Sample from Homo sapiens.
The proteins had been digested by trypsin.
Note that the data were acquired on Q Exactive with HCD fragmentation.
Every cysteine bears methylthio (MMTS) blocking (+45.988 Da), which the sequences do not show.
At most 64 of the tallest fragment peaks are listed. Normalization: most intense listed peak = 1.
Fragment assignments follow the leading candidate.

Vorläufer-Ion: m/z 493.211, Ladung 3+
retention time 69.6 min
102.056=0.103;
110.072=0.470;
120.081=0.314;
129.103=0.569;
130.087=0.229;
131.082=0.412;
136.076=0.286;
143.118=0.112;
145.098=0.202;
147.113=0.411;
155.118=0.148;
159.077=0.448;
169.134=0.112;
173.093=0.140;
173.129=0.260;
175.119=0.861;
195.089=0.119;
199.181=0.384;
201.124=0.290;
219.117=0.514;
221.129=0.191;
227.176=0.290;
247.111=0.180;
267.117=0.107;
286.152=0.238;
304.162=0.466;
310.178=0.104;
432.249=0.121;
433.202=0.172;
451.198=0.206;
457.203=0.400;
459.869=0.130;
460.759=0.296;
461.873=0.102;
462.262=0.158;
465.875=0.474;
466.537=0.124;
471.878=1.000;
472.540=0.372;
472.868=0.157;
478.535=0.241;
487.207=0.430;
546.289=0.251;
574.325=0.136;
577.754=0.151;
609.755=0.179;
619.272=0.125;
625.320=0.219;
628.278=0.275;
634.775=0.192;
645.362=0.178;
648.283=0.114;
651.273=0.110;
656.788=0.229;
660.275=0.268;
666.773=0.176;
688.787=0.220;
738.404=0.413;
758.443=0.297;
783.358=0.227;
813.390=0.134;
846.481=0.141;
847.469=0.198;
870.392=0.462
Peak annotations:
102.056  imm. E
131.082  a(2)
159.077  b(2)
175.119  y(1)
286.152  y(2)-H2O
304.162  y(2)
433.202  y(3)
471.878  p-CH4SO+++
487.207  p-H2O+++
546.289  y(4)
577.754  y(10)-CH4SO++
609.755  y(10)++
628.278  y(11)-CH4SO++
651.273  y(11)-H2O++
656.788  y(12)-CH4SO++
660.275  y(11)++
688.787  y(12)++
Proposed sequence: TGTAEM[Oxidation]SSILEER, carrying a calcium ion in place of two protons (+37.947 Da) at an undetermined site
Match confidence: 90%
Other contenders: none
Protein: ATP synthase F(1) complex subunit alpha, mitochondrial (ATP5F1A, P25705); Species: Homo sapiens; Measured neutral mass: 1476.611 Da